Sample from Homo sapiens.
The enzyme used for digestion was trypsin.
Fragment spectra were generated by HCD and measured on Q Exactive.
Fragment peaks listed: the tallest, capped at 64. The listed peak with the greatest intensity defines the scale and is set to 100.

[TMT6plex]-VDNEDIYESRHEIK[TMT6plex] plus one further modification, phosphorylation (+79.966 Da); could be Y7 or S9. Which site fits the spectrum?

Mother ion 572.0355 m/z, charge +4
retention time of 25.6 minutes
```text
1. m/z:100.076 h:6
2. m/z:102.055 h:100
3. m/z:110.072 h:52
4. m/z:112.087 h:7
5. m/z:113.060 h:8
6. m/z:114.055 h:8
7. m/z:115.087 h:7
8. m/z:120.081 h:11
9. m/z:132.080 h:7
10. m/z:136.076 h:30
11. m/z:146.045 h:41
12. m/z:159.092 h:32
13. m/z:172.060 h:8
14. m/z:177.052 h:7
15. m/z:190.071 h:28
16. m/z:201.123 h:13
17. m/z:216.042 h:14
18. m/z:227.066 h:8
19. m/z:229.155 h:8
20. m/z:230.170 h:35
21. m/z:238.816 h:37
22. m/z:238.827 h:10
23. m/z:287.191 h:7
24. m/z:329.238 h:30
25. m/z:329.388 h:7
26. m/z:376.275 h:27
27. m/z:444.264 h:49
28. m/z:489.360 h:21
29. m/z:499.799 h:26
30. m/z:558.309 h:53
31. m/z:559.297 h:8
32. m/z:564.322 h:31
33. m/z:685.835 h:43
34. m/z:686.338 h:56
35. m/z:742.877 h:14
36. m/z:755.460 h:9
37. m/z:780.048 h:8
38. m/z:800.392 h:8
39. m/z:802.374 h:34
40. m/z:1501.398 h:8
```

The peptide is [TMT6plex]-VDNEDIY[Phospho]ESRHEIK[TMT6plex]; the site is Y7. A fit to y6(2+) at 499.799 and y7(2+) at 564.322 is obtained with Y7 and not with S9.

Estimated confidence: confident
Fragment ions:
imm. E: 102.055
imm. H: 110.072
imm. R-NH3: 112.087
imm. Y: 136.076
imm. Y(ph): 216.042
tag ion: 230.170
b1: 329.238
y1: 376.275
b2: 444.264
y2: 489.360
y6(2+): 499.799
b3: 558.309
y7(2+): 564.322
y8(2+): 685.835
y8(2+) M+1: 686.338
y4: 755.460
b5: 802.374